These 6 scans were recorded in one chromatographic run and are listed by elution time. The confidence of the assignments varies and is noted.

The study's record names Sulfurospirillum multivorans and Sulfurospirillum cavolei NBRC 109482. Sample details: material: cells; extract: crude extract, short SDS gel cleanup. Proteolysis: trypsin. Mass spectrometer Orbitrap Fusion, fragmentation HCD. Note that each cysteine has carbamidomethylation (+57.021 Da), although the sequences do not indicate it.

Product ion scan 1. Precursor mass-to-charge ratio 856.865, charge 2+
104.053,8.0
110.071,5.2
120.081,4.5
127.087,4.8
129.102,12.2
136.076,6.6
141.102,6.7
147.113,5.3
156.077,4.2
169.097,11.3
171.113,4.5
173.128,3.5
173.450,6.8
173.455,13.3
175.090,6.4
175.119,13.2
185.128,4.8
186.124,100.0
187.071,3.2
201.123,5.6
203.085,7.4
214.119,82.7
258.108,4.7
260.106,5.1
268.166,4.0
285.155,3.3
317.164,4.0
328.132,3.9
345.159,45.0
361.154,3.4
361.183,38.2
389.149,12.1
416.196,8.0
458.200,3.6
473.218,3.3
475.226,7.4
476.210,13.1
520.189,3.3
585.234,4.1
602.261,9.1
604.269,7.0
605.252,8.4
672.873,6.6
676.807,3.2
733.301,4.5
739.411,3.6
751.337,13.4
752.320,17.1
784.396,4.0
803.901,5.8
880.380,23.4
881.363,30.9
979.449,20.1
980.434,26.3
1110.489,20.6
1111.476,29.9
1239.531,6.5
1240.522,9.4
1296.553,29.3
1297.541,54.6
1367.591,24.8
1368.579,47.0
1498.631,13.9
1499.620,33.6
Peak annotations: imm M = 104.053, imm F = 120.081, int(MA-CO) = 175.090, y1 = 175.119, a2 = 186.124, int(GE) = 187.071, int(MA) = 203.085, b2 = 214.119, int(AGE) = 258.108, int(MAG) = 260.106, a3 = 317.164, b3-NH3 = 328.132, b3 = 345.159, y3 = 361.183, int(MAGE) = 389.149, b4 = 416.196, y4-H2O = 458.200, b5 = 473.218, y4 = 476.210, b6-NH3 = 585.234, b6 = 602.261, y5 = 605.252, b7 = 733.301, y6 = 752.320, y7 = 881.363, y8 = 980.434, y9 = 1111.476, y10 = 1240.522, y11 = 1297.541, y12 = 1368.579, y13 = 1499.620
Candidates, best first: {"NVMAGEMVEFEN[Deamidated]GER": "very likely"}
Monoisotopic mass: 1711.7182 Da | Neutral mass: 1711.715 Da | Residues the ladder does not order: N1-V2, G13-E14

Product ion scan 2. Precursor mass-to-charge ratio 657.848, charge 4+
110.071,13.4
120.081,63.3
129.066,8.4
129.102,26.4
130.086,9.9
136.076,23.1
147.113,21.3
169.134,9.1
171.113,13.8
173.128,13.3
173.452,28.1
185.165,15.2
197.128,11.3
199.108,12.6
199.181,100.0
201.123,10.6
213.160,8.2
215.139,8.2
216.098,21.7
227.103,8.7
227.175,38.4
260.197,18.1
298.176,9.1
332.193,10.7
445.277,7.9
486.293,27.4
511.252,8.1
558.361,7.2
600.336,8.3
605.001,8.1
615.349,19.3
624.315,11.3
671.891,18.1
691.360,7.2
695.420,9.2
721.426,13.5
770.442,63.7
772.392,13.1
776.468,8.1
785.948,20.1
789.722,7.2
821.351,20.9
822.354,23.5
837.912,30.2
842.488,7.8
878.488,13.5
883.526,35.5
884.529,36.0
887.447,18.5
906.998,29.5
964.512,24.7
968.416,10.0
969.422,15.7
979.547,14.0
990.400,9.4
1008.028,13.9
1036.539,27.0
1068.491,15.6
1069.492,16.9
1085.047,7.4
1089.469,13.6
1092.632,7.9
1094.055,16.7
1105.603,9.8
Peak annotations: imm H = 110.071, imm F = 120.081, int(GA) = 129.066, y1-H2O = 129.102, y1-NH3 = 130.086, y1 = 147.113, int(LG) = 171.113, int(VL-CO) = 185.165, int(IT-H2O) = 197.128, a2 = 199.181, y2-NH3 = 201.123, int(VL) = 213.160, int(IT) = 215.139, int(TN) = 216.098, b2 = 227.175, y4 = 332.193, y5 = 445.277, y6 = 558.361, y17^3 = 605.001, y11^2 = 615.349, y12^2 = 671.891, y20^3 = 691.360, y7 = 695.420, y13^2 = 721.426, y14^2 = 785.948, y8 = 842.488, y16^2 = 878.488, y17^2 = 906.998, y18^2 = 964.512, y9 = 979.547, y19^2 = 1008.028, y20^2 = 1036.539, y21-NH3^2 = 1085.047, y10 = 1092.632
Candidates, best first: {"LITNNGSDGGQEVLHLHFHLLGGAK with an M+1 precursor": "likely", "LITNN[Deamidated]GSDGGQEVLHLHFHLLGGAK": "long shot"}
Neutral mass: 2627.363 Da (M+1 peak)

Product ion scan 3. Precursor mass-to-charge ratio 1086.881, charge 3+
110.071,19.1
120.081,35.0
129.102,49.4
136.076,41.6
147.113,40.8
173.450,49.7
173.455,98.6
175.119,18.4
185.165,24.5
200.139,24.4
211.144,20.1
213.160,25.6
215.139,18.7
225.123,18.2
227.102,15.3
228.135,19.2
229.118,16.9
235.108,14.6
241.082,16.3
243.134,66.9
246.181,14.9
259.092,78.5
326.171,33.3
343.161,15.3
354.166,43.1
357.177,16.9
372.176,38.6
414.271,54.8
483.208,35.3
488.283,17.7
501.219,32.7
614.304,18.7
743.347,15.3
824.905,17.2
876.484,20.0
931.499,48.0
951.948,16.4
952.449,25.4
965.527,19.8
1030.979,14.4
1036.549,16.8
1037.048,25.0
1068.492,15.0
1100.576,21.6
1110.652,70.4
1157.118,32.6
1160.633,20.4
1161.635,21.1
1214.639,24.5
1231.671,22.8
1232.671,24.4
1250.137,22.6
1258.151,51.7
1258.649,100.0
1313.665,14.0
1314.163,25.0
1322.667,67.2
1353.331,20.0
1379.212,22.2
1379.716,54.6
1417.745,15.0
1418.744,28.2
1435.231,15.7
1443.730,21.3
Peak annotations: y1-H2O = 129.102, y1 = 147.113, int(AGV) = 228.135, b2-H2O = 241.082, y2 = 246.181, b2 = 259.092, int(PVE) = 326.171, b3-H2O = 354.166, int(DLQ) = 357.177, b3 = 372.176, b4-H2O = 483.208, y5 = 488.283, b4 = 501.219, b5 = 614.304, b6 = 743.347, y19^2 = 1036.549, y19^2+i = 1037.048, y20^2 = 1100.576, y11 = 1110.652, y21^2 = 1157.118, y22^2 = 1214.639, y23^2 = 1258.151, y23^2+i = 1258.649, y24-H2O^2 = 1313.665, y24-NH3^2 = 1314.163, y24^2 = 1322.667, y25^2 = 1379.212, y25^2+i = 1379.716, y26-NH3^2 = 1435.231, y26^2 = 1443.730
Candidates, best first: {"EEIELESDLQTDCASLWKPVEALINAGVK with an M+1 precursor": "very likely"}
Monoisotopic mass: 3256.6173 Da | Neutral mass: 3257.621 Da (M+1 peak) | Residues the ladder does not order: T11-K18, P19-I24, N25-G27

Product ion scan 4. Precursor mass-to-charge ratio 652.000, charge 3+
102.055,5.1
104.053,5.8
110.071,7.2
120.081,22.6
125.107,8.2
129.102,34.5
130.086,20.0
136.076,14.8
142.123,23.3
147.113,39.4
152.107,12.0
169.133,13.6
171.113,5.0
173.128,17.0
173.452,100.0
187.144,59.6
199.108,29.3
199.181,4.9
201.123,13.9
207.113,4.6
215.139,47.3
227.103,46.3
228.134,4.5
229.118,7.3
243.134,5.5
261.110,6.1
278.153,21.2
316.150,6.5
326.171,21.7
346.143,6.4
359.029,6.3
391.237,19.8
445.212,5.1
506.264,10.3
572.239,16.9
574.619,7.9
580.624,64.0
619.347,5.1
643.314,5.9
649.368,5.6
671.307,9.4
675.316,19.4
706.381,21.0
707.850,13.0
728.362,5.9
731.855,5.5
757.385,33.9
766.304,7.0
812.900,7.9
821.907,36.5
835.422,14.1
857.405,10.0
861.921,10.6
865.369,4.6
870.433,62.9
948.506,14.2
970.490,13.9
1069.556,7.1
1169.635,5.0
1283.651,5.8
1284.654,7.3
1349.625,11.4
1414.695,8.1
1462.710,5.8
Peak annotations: imm E = 102.055, imm M = 104.053, y1-H2O = 129.102, y1-NH3 = 130.086, y1 = 147.113, int(TP-CO) = 171.113, int(SI-CO) = 173.128, a2 = 187.144, int(TP) = 199.108, int(SI) = 201.123, b2 = 215.139, int(PE) = 227.103, int(EV) = 229.118, int(LE) = 243.134, y2 = 278.153, int(SID) = 316.150, int(PEV) = 326.171, y3 = 391.237, y4 = 506.264, y15^3 = 580.624, y5 = 619.347, y6 = 706.381, y12^2 = 707.850, y13^2 = 757.385, y14-H2O^2 = 812.900, y14^2 = 821.907, y7 = 835.422, y15-NH3^2 = 861.921, y15^2 = 870.433, y8 = 948.506, y11 = 1283.651, y11+i = 1284.654, y12 = 1414.695
Candidates, best first: {"LTPEVMDVVLESIDLMK with a sodium ion in place of a proton (+21.982 Da); the site is not settled": "very likely"}
Neutral mass: 1952.978 Da

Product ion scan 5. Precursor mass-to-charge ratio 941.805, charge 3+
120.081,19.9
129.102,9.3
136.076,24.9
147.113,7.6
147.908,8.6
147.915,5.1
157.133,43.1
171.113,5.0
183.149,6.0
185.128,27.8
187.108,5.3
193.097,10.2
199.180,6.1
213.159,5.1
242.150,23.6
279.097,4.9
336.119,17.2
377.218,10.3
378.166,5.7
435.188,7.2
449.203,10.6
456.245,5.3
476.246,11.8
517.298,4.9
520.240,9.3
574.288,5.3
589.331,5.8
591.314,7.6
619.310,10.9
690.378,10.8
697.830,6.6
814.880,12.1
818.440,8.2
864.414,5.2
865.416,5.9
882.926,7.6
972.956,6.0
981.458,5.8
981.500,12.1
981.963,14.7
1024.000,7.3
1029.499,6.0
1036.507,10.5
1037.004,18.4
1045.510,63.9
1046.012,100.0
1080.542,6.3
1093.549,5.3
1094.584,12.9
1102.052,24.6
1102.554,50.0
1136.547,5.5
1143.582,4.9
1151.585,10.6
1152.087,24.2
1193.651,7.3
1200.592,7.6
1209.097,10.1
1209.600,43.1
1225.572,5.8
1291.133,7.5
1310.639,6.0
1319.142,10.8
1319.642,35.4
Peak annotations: y1-H2O = 129.102, y1 = 147.113
Candidates, best first: {"QHCHLCGKEISQMSVADIIEQVLK": "toss-up", "VRYLGTSNDTTYGLTKSNTIAQYEK": "long shot"}
Neutral mass: 2822.393 Da

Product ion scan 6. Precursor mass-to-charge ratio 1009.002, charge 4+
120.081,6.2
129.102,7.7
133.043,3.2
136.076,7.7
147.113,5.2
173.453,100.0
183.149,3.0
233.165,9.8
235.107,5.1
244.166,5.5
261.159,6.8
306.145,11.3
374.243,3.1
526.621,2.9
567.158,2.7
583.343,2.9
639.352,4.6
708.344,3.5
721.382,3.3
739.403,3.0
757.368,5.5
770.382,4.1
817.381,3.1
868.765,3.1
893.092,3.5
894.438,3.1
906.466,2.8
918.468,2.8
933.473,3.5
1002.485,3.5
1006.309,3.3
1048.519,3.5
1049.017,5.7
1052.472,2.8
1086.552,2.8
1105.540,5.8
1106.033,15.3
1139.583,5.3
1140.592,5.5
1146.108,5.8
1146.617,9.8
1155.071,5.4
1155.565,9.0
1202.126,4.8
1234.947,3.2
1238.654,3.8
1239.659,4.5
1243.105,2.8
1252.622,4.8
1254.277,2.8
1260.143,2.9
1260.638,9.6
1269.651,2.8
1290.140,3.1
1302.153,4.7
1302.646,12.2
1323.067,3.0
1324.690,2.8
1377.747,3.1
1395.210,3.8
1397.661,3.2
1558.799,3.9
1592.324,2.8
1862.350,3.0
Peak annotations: imm F = 120.081, y1-H2O = 129.102, imm C(cam) = 133.043, imm Y = 136.076, y1 = 147.113, y5 = 639.352, y20^2 = 1048.519, y20^2+i = 1049.017, y21^2 = 1106.033, b11 = 1139.583, b11+i = 1140.592, b23^2 = 1155.565, b12 = 1238.654, b12+i = 1239.659, y24^2 = 1260.638, y12 = 1377.747, y26^2 = 1397.661
Candidates, best first: {"SSGVPHILANYVNCPIVN[Deamidated]GGDGSHAHPTQALLDLFTMK with an M+1 precursor": "toss-up", "SSGVPHILANYVN[Deamidated]CPIVNGGDGSHAHPTQALLDLFTMK with an M+1 precursor": "long shot"}
Neutral mass: 4031.979 Da (M+1 peak)